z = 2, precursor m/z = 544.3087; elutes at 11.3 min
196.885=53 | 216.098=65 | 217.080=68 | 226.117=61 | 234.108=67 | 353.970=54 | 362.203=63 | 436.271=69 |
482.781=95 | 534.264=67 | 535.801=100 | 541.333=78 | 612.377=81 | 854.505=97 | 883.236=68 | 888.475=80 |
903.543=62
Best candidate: KAVEIANKQS
Certainty: high
Mods: none; Precursor error: -0.4 ppm; Bond coverage: 5 of 9; Protein match: Succinate--CoA ligase [ADP-forming] subunit beta (sucC, O67546); Protein positions: 376-385; Taxon: Aquifex aeolicus
Peak identities:
- 535.801: precursor-NH3^2+
- 854.505: b8
- 482.781: b9-H2O^2+
- 612.377: b6
- 888.475: y8
- 541.333: b5
- 217.080: y2-NH3
- 234.108: y2
- 216.098: y2-H2O
- 362.203: y3

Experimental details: The biological source of the sample is Aquifex aeolicus. Experimental condition: strain: VF5; material: cells; medium: SME mineral medium with H2/CO2 and thiosulfate; time: late exponential phase; extract: soluble fraction. Protein digestion was performed with trypsin. Acquisition: HCD on Q Exactive.